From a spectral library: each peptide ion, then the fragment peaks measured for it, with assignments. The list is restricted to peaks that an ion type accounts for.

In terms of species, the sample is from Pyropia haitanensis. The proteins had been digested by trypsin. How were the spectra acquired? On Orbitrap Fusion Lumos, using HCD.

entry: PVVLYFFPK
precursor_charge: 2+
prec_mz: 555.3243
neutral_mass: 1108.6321
peaks:
  169.133: 100.00  # a2
  197.128: 53.58  # b2
  913.527: 52.40  # y7
  244.165: 48.85  # y2
  814.452: 28.03  # y6
  296.198: 24.69  # b3
  391.237: 24.44  # y3
  701.379: 20.78  # y5
  129.102: 15.32  # y1-H2O
  376.227: 14.53  # int VLY
  1012.592: 14.39  # y8
  185.165: 12.54  # int VL-CO
  424.225: 12.47  # int LYF
  120.080: 12.10  # Imm-F
  523.294: 10.50  # int VLYF
  147.113: 10.48  # y1
  213.160: 10.15  # int VL
  136.074: 9.45  # Imm-Y
  719.408: 9.07  # b6
Certainty: 0.99

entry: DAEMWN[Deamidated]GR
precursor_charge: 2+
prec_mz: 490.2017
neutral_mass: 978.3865
peaks:
  533.250: 100.00  # y4
  159.076: 69.85  # a2
  316.115: 59.82  # b3
  187.071: 56.24  # b2
  232.141: 54.02  # y2
  347.168: 51.88  # y3
  664.289: 50.82  # y5
  793.329: 37.38  # y6
  175.118: 21.69  # y1
Certainty: 0.99